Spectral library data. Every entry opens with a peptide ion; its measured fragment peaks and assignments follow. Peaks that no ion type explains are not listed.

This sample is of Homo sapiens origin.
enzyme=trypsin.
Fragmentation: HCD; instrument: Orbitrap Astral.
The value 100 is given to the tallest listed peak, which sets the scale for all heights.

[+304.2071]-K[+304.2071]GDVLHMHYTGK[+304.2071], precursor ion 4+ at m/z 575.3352
mz[1008.633] = 4 (b4); mz[909.508] = 8 (y5); mz[772.449] = 37 (y4); mz[754.438] = 7 (y4-H2O); mz[695.407] = 11 (b7²⁺); mz[686.883] = 5 (y9-NH3²⁺)
mz[629.894] = 41 (b6²⁺); mz[609.390] = 39 (y3); mz[570.840] = 8 (p-H2O⁴⁺); mz[561.360] = 65 (b5²⁺); mz[521.277] = 6 (y11³⁺); mz[520.782] = 5 (y6²⁺)
mz[508.343] = 39 (y2); mz[504.819] = 8 (b4²⁺); mz[455.285] = 28 (b3²⁺); mz[455.256] = 12 (y5²⁺); mz[451.322] = 11 (y1); mz[432.172] = 5 (internal MHY)
mz[420.260] = 9 (b6³⁺); mz[301.129] = 4 (internal HY); mz[273.132] = 10 (internal HY-CO); mz[269.106] = 18 (internal HM); mz[241.113] = 4 (internal HM-CO); mz[136.076] = 4 (imm Y)
mz[110.071] = 100 (imm H)
Est. probability: 99%

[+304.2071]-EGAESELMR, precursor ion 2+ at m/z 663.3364
mz[1020.512] = 32 (b7); mz[907.427] = 60 (b6); mz[892.418] = 52 (y8); mz[889.419] = 12 (b6-H2O); mz[879.432] = 8 (a6); mz[778.390] = 15 (b5)
mz[764.357] = 12 (y6); mz[760.377] = 16 (b5-H2O); mz[691.358] = 19 (b4); mz[635.315] = 51 (y5); mz[617.308] = 8 (y5-H2O); mz[562.314] = 13 (b3)
mz[491.281] = 7 (b2); mz[434.255] = 13 (b1); mz[419.242] = 33 (y3); mz[406.264] = 11 (a1); mz[346.123] = 5 (internal ESE); mz[306.158] = 20 (y2)
mz[305.214] = 7 (intact tag); mz[289.133] = 5 (y2-NH3); mz[175.118] = 100 (y1); mz[158.092] = 12 (y1-NH3); mz[112.087] = 7 (imm R-NH3)
Est. probability: 99%